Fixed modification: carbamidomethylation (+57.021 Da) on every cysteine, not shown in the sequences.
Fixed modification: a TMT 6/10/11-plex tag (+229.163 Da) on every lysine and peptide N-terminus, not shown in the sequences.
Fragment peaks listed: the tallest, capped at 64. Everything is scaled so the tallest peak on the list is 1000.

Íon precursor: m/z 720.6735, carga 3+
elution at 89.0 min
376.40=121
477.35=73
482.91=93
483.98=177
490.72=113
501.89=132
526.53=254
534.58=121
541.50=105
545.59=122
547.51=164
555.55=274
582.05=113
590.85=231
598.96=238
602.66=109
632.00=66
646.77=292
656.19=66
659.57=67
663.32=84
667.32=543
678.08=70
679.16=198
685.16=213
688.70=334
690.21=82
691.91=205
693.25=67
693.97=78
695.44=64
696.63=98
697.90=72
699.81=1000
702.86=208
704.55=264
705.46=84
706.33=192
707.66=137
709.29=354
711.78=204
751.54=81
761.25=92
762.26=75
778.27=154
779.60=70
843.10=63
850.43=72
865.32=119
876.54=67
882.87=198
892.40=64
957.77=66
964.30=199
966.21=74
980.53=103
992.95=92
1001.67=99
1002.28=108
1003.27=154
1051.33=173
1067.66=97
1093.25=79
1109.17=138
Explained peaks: 663.32 y5, 778.27 y6 +D, 1109.17 y9 +PYA, 555.55 y9²⁺, 598.96 y10²⁺ +S, 892.40 y16²⁺, 865.32 b6, 964.30 b7 +V, 1051.33 b8 +S, 656.19 b10²⁺ +PY, 691.91 b11²⁺ +A
Possible sequences:
#1 FLCTGGVSPYADP(ox)NTCR (prob. 0.70)

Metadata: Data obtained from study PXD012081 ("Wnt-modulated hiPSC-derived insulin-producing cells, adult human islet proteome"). The biological source of the sample is Homo sapiens. Recorded for this sample: run type: fraction series; material: hiPSC-derived pancreatic endocrine cells and adult pancreatic islets (mixed in TMT pool); extract: basic pH reversed-phase peptide fraction. Proteolysis: trypsin. Fragment spectra were generated by CID and measured on Orbitrap Fusion. Low-resolution MS/MS; allow 0.5 m/z on fragment masses.